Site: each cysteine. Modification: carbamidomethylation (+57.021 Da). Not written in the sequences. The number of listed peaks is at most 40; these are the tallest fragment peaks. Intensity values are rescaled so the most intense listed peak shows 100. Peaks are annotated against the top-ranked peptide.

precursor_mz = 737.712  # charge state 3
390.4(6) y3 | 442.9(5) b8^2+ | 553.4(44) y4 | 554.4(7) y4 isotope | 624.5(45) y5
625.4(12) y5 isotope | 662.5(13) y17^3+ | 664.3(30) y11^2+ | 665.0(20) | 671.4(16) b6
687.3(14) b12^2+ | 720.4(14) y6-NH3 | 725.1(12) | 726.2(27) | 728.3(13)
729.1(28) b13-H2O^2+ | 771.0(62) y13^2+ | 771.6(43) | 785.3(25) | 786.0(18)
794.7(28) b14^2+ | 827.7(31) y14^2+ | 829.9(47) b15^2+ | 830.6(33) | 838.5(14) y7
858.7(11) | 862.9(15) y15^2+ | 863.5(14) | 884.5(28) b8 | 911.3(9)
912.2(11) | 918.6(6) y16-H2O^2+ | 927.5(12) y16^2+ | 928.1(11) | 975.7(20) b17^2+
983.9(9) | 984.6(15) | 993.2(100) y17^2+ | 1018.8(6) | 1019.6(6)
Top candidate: LIMEALGRPNDYTLAYQSR
Probability correct: 0.99
Modifications: none | Monoisotopic mass: 2210.1154 Da | Intensity explained: 68% | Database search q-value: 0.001 | Measured neutral mass: 2210.114 Da

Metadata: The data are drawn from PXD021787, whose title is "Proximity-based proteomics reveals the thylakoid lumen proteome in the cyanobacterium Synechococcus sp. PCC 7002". The study covers Synechococcus sp. and Picosynechococcus sp. PCC 7002. The sample: strain: PCC 7002; material: cells; medium: A+ medium, 37 °C, continuous light; treatment: biotin-phenol 2.5 mM 30 min then H2O2 10 mM 1 min (APEX2 labelling); extract: streptavidin enrichment of biotinylated proteins, on-bead trypsin digest. For digestion, trypsin was used. Data were collected on Q Exactive HF-X. Fragments were measured at unit resolution, so match them within 0.5 m/z.